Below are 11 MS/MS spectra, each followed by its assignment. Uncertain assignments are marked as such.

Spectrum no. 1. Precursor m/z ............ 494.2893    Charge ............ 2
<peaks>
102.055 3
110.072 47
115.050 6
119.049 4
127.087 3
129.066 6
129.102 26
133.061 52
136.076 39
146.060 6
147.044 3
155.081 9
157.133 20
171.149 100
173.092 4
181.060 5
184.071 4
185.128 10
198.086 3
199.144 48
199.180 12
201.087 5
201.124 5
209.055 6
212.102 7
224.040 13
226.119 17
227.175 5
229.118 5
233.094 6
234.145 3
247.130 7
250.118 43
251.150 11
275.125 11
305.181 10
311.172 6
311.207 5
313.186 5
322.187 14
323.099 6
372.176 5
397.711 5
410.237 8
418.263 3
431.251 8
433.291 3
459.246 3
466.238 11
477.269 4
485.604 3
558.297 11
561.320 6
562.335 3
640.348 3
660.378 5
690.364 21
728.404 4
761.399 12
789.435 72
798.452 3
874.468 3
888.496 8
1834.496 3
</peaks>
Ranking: {"VVVEE[Methyl]IASK": "fairly confident"}
Error: -0.8 ppm; Cleavages seen: 7 of 8; Source protein: Large ribosomal subunit protein uL10 (rplJ, P42923); Taxon: Bacillus subtilis
Ion assignments: 171.149: a(2), 789.435: y(7), 199.144: b(2), 129.102: y(1)-H2O, 690.364: y(6), 305.181: y(3), 888.496: y(8), 561.320: y(5), 201.124: y(4)-NH3++, 372.176: int(VEE[Methyl]), 102.055: immonium E, 418.263: y(4), 234.145: y(2)

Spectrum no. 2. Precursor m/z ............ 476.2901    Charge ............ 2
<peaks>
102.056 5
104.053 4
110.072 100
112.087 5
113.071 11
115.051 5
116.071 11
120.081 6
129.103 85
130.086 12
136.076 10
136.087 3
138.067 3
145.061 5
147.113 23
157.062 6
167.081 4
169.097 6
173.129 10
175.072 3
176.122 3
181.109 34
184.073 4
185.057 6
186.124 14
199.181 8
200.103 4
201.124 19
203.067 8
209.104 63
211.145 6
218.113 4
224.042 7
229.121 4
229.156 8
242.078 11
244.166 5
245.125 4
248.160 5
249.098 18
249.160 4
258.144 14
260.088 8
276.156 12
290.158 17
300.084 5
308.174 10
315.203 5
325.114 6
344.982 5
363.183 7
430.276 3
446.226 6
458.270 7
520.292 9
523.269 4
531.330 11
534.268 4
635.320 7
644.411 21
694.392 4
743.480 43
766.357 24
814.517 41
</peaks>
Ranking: {"HAVITAVAR[Methyl]": "fairly confident"}
Error: -0.5 ppm; Cleavages seen: 5 of 8; Source protein: Lipoyl synthase (lipA, O32129); Taxon: Bacillus subtilis
Ion assignments: 110.072: immonium H, 209.104: b(2), 743.480: y(7), 814.517: y(8), 181.109: a(2), 644.411: y(6), 531.330: y(5), 308.174: b(3), 430.276: y(4)

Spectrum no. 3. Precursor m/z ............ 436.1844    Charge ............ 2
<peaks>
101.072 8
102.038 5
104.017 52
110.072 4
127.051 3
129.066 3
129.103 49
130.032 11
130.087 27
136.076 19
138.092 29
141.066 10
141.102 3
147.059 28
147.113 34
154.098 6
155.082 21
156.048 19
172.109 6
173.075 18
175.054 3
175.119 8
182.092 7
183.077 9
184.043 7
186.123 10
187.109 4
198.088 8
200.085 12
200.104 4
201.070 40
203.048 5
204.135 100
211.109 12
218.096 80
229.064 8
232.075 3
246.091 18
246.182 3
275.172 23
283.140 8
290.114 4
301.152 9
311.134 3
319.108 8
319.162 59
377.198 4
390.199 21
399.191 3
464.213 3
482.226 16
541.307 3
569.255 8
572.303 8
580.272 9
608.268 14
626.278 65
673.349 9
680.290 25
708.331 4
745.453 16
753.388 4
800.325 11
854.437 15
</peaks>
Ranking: {"AC[+71.0371]GSYN[+0.9840]GK": "fairly confident"}
Source protein: Large ribosomal subunit protein bL32 (rpmF, O34687); Taxon: Bacillus subtilis
Ion assignments: 204.135: y(2), 218.096: a(2), 626.278: y(6), 319.162: y(3), 129.103: y(1)-H2O, 147.113: y(1), 130.087: y(1)-NH3, 136.076: immonium Y, 246.091: b(2), 482.226: y(4), 608.268: y(6)-H2O, 800.325: y(7), 186.123: y(2)-H2O, 301.152: y(3)-H2O, 569.255: y(5), 319.108: int(C[+71.0371]GS), 187.109: y(2)-NH3, 464.213: y(4)-H2O, 232.075: int(C[+71.0371]G)

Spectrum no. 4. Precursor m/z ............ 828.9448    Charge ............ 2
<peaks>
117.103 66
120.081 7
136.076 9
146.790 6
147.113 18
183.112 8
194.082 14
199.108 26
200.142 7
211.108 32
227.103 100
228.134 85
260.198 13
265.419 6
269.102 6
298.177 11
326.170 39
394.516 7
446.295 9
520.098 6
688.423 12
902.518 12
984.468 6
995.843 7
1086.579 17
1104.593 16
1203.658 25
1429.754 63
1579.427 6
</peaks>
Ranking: {"VQPEVW[Oxidation]DVLESVIK": "fairly confident"}
Error: -1.2 ppm; Cleavages seen: 8 of 13; Source protein: DNA-directed RNA polymerase subunit beta' (rpoC, P37871); Taxon: Bacillus subtilis
Ion assignments: 227.103: int(PE), 228.134: b(2), 1429.754: y(12), 326.170: int(PEV), 211.108: b(2)-NH3, 199.108: int(PE-CO), 1203.658: y(10), 147.113: y(1), 1086.579: y(9)-H2O, 1104.593: y(9), 260.198: y(2), 688.423: y(6), 902.518: y(8), 446.295: y(4), 200.142: a(2)

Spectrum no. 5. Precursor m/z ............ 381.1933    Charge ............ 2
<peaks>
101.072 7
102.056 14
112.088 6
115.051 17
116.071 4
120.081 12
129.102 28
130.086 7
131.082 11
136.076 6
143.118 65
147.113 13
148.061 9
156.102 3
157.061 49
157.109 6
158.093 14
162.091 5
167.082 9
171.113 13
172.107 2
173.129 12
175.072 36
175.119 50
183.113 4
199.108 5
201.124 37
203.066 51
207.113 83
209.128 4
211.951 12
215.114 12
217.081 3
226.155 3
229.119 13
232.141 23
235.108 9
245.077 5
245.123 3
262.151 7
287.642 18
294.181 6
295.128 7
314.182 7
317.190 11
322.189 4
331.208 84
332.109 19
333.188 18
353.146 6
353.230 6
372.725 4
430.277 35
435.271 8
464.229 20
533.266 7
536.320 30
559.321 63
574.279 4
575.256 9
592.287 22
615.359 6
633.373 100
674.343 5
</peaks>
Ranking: none found

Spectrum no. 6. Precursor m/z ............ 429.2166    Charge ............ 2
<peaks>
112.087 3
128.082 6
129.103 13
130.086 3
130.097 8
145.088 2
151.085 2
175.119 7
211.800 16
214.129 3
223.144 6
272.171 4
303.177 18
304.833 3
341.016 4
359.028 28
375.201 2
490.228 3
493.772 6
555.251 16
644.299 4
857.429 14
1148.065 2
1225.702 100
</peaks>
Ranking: {"GRPEDQR": "fairly confident"}
Error: +4.1 ppm; Cleavages seen: 3 of 6; Source protein: Large ribosomal subunit protein uL30 (rpmD, P19947); Taxon: Bacillus subtilis
Ion assignments: 303.177: y(2), 555.251: b(5), 175.119: y(1), 644.299: y(5), 214.129: b(2), 112.087: immonium R-NH3

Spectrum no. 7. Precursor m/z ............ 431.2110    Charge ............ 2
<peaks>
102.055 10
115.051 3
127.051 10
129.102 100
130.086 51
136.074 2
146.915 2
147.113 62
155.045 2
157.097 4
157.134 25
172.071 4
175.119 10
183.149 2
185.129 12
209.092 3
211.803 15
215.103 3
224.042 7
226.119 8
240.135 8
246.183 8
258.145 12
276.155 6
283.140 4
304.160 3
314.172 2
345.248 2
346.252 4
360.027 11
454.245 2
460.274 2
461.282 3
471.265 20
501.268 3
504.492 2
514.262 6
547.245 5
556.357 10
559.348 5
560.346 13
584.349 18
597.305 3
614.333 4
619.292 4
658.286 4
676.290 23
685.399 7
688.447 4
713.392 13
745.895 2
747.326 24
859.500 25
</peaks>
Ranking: {"LAEDQER isolated at M+1": "fairly confident"}
Cleavages seen: 5 of 6; Source protein: DNA polymerase III PolC-type (polC, P13267); Taxon: Bacillus subtilis
Ion assignments: 157.134: a(2), 747.326: y(6), 676.290: y(5), 185.129: b(2), 175.119: y(1), 102.055: immonium E, 547.245: y(4), 658.286: y(5)-H2O, 304.160: y(2), 314.172: b(3)

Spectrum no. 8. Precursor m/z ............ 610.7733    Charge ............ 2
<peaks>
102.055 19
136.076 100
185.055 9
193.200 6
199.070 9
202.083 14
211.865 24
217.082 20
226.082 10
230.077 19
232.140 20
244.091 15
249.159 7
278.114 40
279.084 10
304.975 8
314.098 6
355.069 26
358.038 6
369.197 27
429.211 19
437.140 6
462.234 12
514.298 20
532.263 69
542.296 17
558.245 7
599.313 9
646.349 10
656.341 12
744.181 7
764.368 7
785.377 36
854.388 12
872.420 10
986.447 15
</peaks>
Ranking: {"REE[Methyl]IGGESNES": "doubtful", "RE[Methyl]EIGGESNES": "doubtful", "R[Methyl]EEIGGESNES": "doubtful"}
Source protein: Large ribosomal subunit protein uL16 (rplP, P14577); Taxon: Bacillus subtilis
Ion assignments (best match): 785.377: b(7), 514.298: a(4), 217.082: y(2)-H2O, 102.055: immonium E, 429.211: b(3), 542.296: b(4), 986.447: b(9), 244.091: int(GGE), 854.388: b(8)-H2O, 656.341: b(6), 226.082: int(GGE-H2O), 872.420: b(8), 599.313: b(5), 558.245: b(10)++

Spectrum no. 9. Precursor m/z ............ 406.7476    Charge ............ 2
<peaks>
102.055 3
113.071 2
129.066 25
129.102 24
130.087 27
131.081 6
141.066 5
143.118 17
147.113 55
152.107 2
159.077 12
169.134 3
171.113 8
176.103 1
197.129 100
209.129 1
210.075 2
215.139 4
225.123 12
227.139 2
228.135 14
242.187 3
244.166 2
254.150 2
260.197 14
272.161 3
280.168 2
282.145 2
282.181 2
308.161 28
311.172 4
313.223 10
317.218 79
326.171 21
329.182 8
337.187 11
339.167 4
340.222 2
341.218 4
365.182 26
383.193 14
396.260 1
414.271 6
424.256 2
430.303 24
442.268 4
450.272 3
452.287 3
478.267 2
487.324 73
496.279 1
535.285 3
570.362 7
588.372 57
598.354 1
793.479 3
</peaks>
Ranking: {"E[Dehydrated]ITGLGLK": "fairly confident"}
Error: +0.4 ppm; Cleavages seen: 6 of 7; Source protein: Large ribosomal subunit protein bL12 (rplL, P02394); Taxon: Bacillus subtilis
Ion assignments: 197.129: a(2), 317.218: y(3), 487.324: y(5), 588.372: y(6), 147.113: y(1), 308.161: b(3)-H2O, 130.087: y(1)-NH3, 365.182: b(4)-H2O, 129.102: y(1)-H2O, 430.303: y(4), 326.171: b(3), 143.118: int(GL-CO), 383.193: b(4), 228.135: int(GLG), 260.197: y(2), 225.123: b(2), 159.077: int(TG), 329.182: int(TGLG), 171.113: int(GL), 570.362: y(6)-H2O, 131.081: int(TG-CO), 141.066: int(TG-H2O), 215.139: int(IT), 341.218: int(GLGL), 535.285: b(6)-H2O, 272.161: int(ITG), 242.187: y(2)-H2O, 254.150: int(ITG-H2O), 478.267: b(5)-H2O, 244.166: y(5)++, 496.279: b(5)

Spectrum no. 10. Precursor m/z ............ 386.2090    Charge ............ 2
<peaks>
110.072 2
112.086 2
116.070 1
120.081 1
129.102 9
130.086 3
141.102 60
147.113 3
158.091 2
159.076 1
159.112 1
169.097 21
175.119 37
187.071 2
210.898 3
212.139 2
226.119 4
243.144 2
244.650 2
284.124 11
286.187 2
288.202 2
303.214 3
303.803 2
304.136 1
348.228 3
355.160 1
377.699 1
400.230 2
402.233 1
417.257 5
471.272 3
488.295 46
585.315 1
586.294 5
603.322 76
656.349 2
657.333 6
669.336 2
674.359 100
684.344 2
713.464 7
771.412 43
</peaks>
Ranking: {"PADANKR": "confident"}
Error: -0.1 ppm; Cleavages seen: 6 of 6; Source protein: DNA-directed RNA polymerase subunit alpha (rpoA, P20429); Taxon: Bacillus subtilis
Ion assignments: 674.359: y(6), 603.322: y(5), 141.102: a(2), 488.295: y(4), 771.412: precursor, 175.119: y(1), 169.097: b(2), 284.124: b(3), 657.333: y(6)-NH3, 586.294: y(5)-NH3, 417.257: y(3), 471.272: y(4)-NH3, 303.214: y(2), 286.187: y(2)-NH3, 400.230: y(3)-NH3, 158.091: y(1)-NH3, 243.144: int(NK), 244.650: y(4)++, 656.349: y(6)-H2O, 187.071: int(AD), 112.086: immonium R-NH3, 159.076: int(AD-CO), 355.160: b(4), 377.699: precursor-NH3++, 585.315: y(5)-H2O

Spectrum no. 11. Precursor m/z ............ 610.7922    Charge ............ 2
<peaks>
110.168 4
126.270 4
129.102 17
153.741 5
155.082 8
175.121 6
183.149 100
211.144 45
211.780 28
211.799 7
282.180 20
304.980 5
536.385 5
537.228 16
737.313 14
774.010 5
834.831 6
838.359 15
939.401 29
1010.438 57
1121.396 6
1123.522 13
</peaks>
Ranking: {"PLATTAEGC[+71.0371]MR": "fairly confident"}
Source protein: Inositol 2-dehydrogenase/D-chiro-inositol 3-dehydrogenase (iolG, P26935); Taxon: Bacillus subtilis
Ion assignments: 183.149: a(2), 1010.438: y(9), 211.144: b(2), 939.401: y(8), 282.180: b(3), 537.228: y(4), 838.359: y(7), 737.313: y(6), 1123.522: y(10), 175.121: y(1)

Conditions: The sample under study is from Bacillus subtilis subsp. subtilis str. 168. Protein digestion was performed with trypsin. Measurements were performed with Q Exactive as the instrument.